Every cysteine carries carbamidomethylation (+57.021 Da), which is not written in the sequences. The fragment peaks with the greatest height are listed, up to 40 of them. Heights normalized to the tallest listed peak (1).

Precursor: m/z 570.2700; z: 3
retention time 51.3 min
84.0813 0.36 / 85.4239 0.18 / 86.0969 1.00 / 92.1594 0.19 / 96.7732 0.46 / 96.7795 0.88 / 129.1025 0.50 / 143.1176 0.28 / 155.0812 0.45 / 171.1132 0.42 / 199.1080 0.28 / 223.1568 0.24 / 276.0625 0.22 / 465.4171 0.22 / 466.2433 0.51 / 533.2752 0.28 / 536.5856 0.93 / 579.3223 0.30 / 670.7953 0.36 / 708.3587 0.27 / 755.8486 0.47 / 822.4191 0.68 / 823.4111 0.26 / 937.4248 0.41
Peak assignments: 84.0813: K-NH3 immonium, 86.0969: L/I immonium, 155.0812: internal PG, 171.1132: a2, 199.1080: b2, 276.0625: internal CD, 466.2433: y3, 533.2752: y9²⁺, 536.5856: y14³⁺, 579.3223: y4, 670.7953: y11²⁺, 708.3587: y5, 755.8486: y13²⁺, 822.4191: y7, 937.4248: y8
ID: TPGICDKDGGELYQR
Estimated confidence: 99%
Molecular formula: C71H113N21O26S; Calculated mass: 1707.7886 Da; Precursor error: -0.3 ppm; Backbone bonds with an ion: 9 of 14; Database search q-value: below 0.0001; Order not shown by the fragments: G3-I4, C5-D6, Y13-R15

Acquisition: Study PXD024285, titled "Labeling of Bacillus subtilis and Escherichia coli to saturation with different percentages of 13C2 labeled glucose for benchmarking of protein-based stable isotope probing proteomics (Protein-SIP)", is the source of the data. Species listed for the study: Escherichia coli and Bacillus subtilis subsp. subtilis 6051-HGW. Benchmark for protein-based stable isotope probing: Escherichia coli and Bacillus subtilis pure cultures were grown to saturation labeling with glucose in which 0 to 10% was replaced by single-carbon labeled 13C2 glucose (eight levels, triplicate cultures). Proteomes were measured to test algorithms estimating 13C content of peptides. Experimental condition: strain: ATCC 6051; material: cells; medium: Bacillus minimal medium with glucose; treatment: glucose-2-13C labeling; dose: 0% 13C2 glucose (natural abundance). Digestion protease: trypsin. The fragmentation method was HCD, and the measurements were made on Q Exactive Plus.